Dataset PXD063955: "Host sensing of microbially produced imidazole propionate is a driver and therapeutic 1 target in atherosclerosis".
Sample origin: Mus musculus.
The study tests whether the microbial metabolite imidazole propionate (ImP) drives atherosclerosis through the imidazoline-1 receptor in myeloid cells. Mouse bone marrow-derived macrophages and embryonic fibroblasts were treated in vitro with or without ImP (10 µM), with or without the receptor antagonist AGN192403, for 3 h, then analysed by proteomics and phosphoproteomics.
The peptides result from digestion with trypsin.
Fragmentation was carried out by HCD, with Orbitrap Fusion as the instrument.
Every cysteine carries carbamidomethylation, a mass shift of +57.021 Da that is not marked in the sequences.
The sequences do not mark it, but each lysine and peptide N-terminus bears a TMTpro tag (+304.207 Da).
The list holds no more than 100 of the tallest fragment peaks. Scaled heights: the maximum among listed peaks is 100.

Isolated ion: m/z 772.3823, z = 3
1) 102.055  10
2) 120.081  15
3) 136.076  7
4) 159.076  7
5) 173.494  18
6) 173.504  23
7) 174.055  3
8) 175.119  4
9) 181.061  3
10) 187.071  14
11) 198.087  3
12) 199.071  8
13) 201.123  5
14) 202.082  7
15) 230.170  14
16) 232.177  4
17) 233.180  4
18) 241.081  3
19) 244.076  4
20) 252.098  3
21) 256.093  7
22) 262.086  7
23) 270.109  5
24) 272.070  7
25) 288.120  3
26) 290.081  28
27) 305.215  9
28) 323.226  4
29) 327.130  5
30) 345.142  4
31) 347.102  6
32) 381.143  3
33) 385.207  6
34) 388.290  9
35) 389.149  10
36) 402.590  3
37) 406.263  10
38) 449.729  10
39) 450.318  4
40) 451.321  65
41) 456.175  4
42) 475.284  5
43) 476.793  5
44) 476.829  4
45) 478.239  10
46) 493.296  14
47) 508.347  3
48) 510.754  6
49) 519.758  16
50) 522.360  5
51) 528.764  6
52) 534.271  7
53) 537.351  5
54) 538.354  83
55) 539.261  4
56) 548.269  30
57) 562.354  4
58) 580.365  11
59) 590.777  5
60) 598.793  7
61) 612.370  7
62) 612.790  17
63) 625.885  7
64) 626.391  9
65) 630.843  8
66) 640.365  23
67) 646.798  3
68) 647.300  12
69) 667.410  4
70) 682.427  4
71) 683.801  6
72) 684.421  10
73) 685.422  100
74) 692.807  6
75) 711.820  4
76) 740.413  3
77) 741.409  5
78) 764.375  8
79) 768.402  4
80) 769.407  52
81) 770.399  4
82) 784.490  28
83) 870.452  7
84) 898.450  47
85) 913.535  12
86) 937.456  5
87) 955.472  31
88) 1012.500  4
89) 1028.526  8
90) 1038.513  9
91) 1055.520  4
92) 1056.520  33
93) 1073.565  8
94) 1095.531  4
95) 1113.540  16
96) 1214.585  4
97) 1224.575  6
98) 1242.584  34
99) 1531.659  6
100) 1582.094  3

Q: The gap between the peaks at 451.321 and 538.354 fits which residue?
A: The spacing comes out at 87.033. That corresponds to serine (S), residue mass 87.032.

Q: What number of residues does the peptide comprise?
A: A total of 15 residues.

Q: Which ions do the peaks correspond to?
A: 102.055 E immonium, 120.081 F immonium, 159.076 GT internal, 187.071 EG internal, 262.086 EC-28 internal, 270.109 EGT-18 internal, 272.070 EC-18 internal, 288.120 EGT internal, 290.081 EC internal, 305.215 whole tag, 345.142 EGTG internal, 347.102 GEC internal, 389.149 CEV internal, 406.263 b1, 451.321 y1, 475.284 b2-18, 493.296 b2, 538.354 y2, 612.370 a3, 640.365 b3, 667.410 y3-18, 685.422 y3, 741.409 a4, 769.407 b4, 784.490 y4, 870.452 a5, 898.450 b5, 913.535 y5, 937.456 b6-18, 955.472 b6, 1028.526 a7, 1038.513 b7-18, 1056.520 b7, 1073.565 y6, 1095.531 b8-18, 1113.540 b8, 1214.585 a9, 1224.575 b9-18, 1242.584 b9, 1531.659 b11

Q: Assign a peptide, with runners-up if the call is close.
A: TSFEEGTGECEVFSK
Est. probability: 0.99

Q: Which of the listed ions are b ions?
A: b1, b2, b3, b4, b5, b6, b7, b8, b9 and b11.